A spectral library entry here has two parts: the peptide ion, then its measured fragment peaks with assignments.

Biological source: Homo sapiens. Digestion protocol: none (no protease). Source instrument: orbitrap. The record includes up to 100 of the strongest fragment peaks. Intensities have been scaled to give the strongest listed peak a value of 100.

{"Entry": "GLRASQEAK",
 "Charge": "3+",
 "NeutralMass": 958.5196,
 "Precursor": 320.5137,
 "peaks": [[125.000, 3], [129.103, 100, "y1-H2O+"], [130.087, 40, "y1-NH3+"], [136.076, 13], [143.118, 43, "a2+"], [147.113, 45, "y1+"], [156.077, 4], [157.109, 5], [164.111, 8, "b3++"], [171.113, 6, "b2+"], [173.129, 4], [175.120, 4], [185.104, 3], [195.088, 3], [197.129, 3], [201.125, 4, "y2-NH3+"], [218.151, 28, "y2+"], [226.156, 5], [237.135, 2], [241.082, 3], [245.173, 9], [248.162, 3], [253.167, 10], [256.178, 5], [267.172, 4], [270.194, 6], [270.673, 12], [281.198, 5], [284.173, 4], [287.183, 3], [297.169, 3, "int RAS-H2O"], [299.220, 5, "a3+"], [303.697, 5], [307.166, 6], [309.156, 4], [311.666, 2], [312.210, 27], [315.178, 6, "int RAS"], [327.215, 22, "b3+"], [328.697, 3], [329.183, 17, "y3-H2O+"], [332.205, 3], [347.194, 3, "y3+"], [358.258, 4], [369.250, 7], [377.195, 3], [383.721, 3], [384.240, 5], [398.253, 4, "b4+"], [399.273, 8], [407.733, 3], [414.245, 3], [438.247, 4], [440.218, 3], [455.286, 3], [457.245, 2, "y4-H2O+"], [457.290, 14, "a5+"], [458.226, 15, "y4-NH3+"], [464.265, 2], [466.290, 3], [467.273, 5, "b5-H2O+"], [475.254, 2, "y4+"], [481.289, 3], [484.301, 3], [485.283, 7, "b5+"], [495.317, 9], [502.312, 11], [506.284, 3], [509.240, 3], [509.287, 2], [512.343, 21], [517.278, 3], [523.311, 16], [527.257, 9], [528.328, 10], [537.244, 2], [544.283, 5], [555.254, 20], [556.318, 2], [572.280, 10], [580.288, 3], [585.350, 4, "a6+"], [598.296, 6], [613.346, 4, "b6+"], [615.324, 2], [626.292, 7], [629.376, 6], [631.382, 5], [639.359, 2], [639.381, 8], [640.346, 7], [643.320, 3], [644.309, 3], [668.338, 6], [748.422, 6], [754.388, 7], [766.439, 3], [772.397, 23, "y7-NH3+"], [789.425, 9, "y7+"], [885.471, 8]]}
Confidence: secure

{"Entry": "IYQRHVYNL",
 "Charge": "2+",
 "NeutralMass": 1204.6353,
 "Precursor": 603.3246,
 "peaks": [[120.081, 7], [129.066, 3], [129.103, 75], [136.076, 100, "immonium Y"], [147.045, 2], [151.087, 3], [165.055, 19], [166.087, 3], [182.082, 36], [185.129, 4], [195.077, 5], [205.065, 3], [215.140, 3], [225.099, 5], [231.098, 14], [233.060, 5], [239.086, 3], [240.135, 10], [241.083, 7], [243.134, 7], [246.145, 4, "y2+"], [247.109, 10], [249.161, 7, "a2+"], [253.094, 11], [258.146, 3], [259.093, 9], [265.119, 6], [267.081, 4], [273.136, 5], [278.115, 4], [283.130, 4], [293.114, 18], [301.131, 7], [306.643, 3], [311.147, 4], [315.158, 3], [333.156, 4], [354.168, 3], [372.177, 3], [382.153, 4], [382.691, 3], [396.125, 3], [400.163, 14], [404.139, 3], [416.158, 5], [421.211, 3], [425.167, 6], [439.680, 3], [457.231, 4], [473.215, 9], [483.202, 4], [492.246, 5], [501.210, 13], [502.256, 4], [511.194, 4], [519.169, 3], [532.245, 3], [533.185, 6], [535.234, 3], [538.271, 4, "y8-NH3++"], [550.256, 3], [561.317, 10, "b4+"], [563.227, 4], [575.304, 10], [584.286, 8], [601.311, 5], [611.295, 6], [612.280, 7], [629.306, 24], [636.280, 7], [648.211, 4], [653.354, 3], [656.367, 6], [664.277, 7], [666.237, 5], [670.380, 17, "a5+"], [684.361, 3], [698.376, 42, "b5+"], [714.255, 5], [747.353, 4], [764.380, 4], [767.284, 11], [769.449, 26, "a6+"], [777.272, 3], [792.369, 4], [795.283, 5], [797.444, 16, "b6+"], [799.384, 5], [801.442, 3, "y6+"], [895.381, 6], [896.326, 8], [912.474, 3, "y7-NH3+"], [929.498, 10, "y7+"], [932.509, 9, "a7+"], [960.514, 3, "b7+"], [961.475, 3], [962.452, 13], [1075.533, 9, "y8-NH3+"], [1077.406, 5], [1092.562, 13, "y8+"]]}
Confidence: secure

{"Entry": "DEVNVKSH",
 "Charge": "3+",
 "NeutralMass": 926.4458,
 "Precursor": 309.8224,
 "peaks": [[120.081, 3], [125.035, 4], [127.039, 11], [127.087, 4], [129.103, 64], [130.087, 5], [136.040, 12], [136.076, 6], [138.092, 8], [139.051, 10], [141.103, 5], [145.050, 15], [147.113, 7], [154.050, 5], [156.077, 56, "y1+"], [157.061, 10], [167.046, 10], [169.098, 11], [172.061, 7], [177.593, 4, "y3-NH3++"], [181.061, 23], [182.046, 3], [183.113, 34], [185.056, 4], [186.124, 29, "int VN-CO"], [197.093, 6], [199.072, 9], [201.124, 18], [211.109, 7], [214.119, 21, "int VN"], [216.135, 5, "int KS"], [217.083, 32, "a2+"], [225.099, 19, "y2-H2O+"], [240.633, 10], [243.110, 59, "y2+"], [244.166, 9], [245.078, 6, "b2+"], [259.865, 5], [263.104, 35], [265.181, 9], [274.482, 5], [274.809, 5], [280.131, 6], [291.891, 8], [292.117, 5], [295.088, 10], [301.153, 5], [325.152, 9], [325.187, 7], [327.912, 6], [342.218, 3], [353.195, 5, "y3-H2O+"], [362.241, 3], [371.205, 54, "y3+"], [381.190, 2], [389.201, 2], [393.225, 1], [394.209, 2], [395.240, 4], [399.756, 2], [411.237, 2], [412.220, 2], [424.219, 2], [429.247, 10, "int NVKS"], [434.248, 2], [440.216, 4], [447.257, 1], [451.194, 8], [452.262, 3, "y4-H2O+"], [461.309, 2], [470.274, 48, "y4+"], [470.316, 2], [475.230, 8], [480.259, 9], [483.298, 2], [484.310, 1], [496.217, 1], [521.288, 2], [526.345, 2], [528.320, 2], [538.311, 3], [539.295, 25], [548.342, 4], [549.279, 2], [554.341, 3], [555.345, 6], [566.306, 3, "y5-H2O+"], [566.618, 14], [567.290, 50, "y5-NH3+"], [584.317, 100, "y5+"], [586.274, 2], [594.307, 2], [595.286, 7], [618.293, 10], [639.354, 2], [683.383, 29, "y6+"], [693.371, 19], [709.362, 4], [794.416, 10, "y7-H2O+"], [817.727, 1]]}
Confidence: secure

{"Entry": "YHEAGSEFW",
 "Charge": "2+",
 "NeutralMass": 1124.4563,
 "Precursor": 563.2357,
 "peaks": [[83.720, 18], [84.045, 5, "immonium E-H2O"], [84.081, 7], [86.097, 48], [87.044, 10], [89.060, 15], [100.112, 5], [102.055, 4, "immonium E"], [105.193, 4], [110.071, 6, "immonium H"], [120.081, 45, "immonium F"], [129.102, 10], [130.783, 4], [130.795, 6], [130.809, 20], [130.818, 6], [130.831, 3], [136.076, 44, "immonium Y"], [146.060, 4], [159.092, 20, "immonium W"], [159.348, 2], [165.055, 6], [165.102, 2], [166.086, 4], [177.112, 7], [182.081, 14], [188.071, 100], [197.128, 2], [199.181, 2], [205.097, 63, "y1+"], [210.369, 4], [210.379, 4], [211.893, 2], [212.102, 3], [214.118, 2], [233.164, 2], [249.159, 4], [259.122, 4], [265.119, 4], [265.164, 18], [276.135, 2], [277.155, 2], [293.603, 2], [295.165, 6], [298.520, 3], [301.129, 13, "b2+"], [303.647, 2], [320.133, 2], [334.163, 3], [352.165, 20, "y2+"], [377.183, 3], [378.502, 2], [430.171, 16, "b3+"], [501.211, 3, "b4+"], [523.233, 6], [523.307, 3], [553.235, 7], [558.229, 8, "b5+"], [613.176, 3], [645.262, 6, "b6+"], [653.882, 3], [663.954, 3], [666.323, 6], [667.323, 12], [720.421, 4], [732.401, 9], [740.021, 3], [746.304, 6], [747.411, 4], [748.053, 3], [748.418, 8], [756.293, 23, "b7-H2O+"], [774.306, 35, "b7+"], [817.491, 6], [830.385, 13], [845.487, 15], [893.379, 13, "a8+"], [903.362, 6, "b8-H2O+"], [910.433, 5], [921.368, 24, "b8+"], [1130.734, 4]]}
Confidence: secure